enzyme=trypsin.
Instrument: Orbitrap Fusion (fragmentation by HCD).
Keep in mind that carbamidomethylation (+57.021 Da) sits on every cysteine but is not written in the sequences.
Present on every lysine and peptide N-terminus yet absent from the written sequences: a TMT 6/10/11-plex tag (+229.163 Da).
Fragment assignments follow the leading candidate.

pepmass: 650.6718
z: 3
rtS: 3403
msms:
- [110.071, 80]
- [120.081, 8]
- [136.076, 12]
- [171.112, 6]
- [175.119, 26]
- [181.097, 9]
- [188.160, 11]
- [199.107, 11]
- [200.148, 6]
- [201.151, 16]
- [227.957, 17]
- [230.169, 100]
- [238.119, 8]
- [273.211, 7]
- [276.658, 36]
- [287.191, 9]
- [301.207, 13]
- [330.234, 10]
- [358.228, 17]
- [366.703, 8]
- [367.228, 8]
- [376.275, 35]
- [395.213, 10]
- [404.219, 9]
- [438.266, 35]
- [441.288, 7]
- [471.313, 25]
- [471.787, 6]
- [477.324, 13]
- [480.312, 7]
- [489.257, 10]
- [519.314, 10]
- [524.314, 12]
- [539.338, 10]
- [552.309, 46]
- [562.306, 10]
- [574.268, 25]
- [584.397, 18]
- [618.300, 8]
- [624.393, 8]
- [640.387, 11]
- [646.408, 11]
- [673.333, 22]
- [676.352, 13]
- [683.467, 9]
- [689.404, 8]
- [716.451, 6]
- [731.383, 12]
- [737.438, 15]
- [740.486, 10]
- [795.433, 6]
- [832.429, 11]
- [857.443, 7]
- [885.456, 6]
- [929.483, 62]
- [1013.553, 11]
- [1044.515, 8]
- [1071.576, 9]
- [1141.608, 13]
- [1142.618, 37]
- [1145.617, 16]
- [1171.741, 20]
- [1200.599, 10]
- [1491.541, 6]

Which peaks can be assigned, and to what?
y1	175.12
y3	489.26
y4	618.30
y5	731.38
y6	832.43
y7	929.48
y8	1044.52
y10	1200.60
b1	301.21
b2	438.27
b3	552.31
b3²⁺	276.66
b6²⁺	404.22
b5-H2O²⁺	366.70
b6-H2O²⁺	395.21
a1	273.21
a3	524.31
imm(H)	110.07
whole tag	230.17

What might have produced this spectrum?
AHNPTGVDPTLEQWR (prob. 99%)

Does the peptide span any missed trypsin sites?
Zero.

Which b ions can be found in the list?
b1, b2, b3 and b6.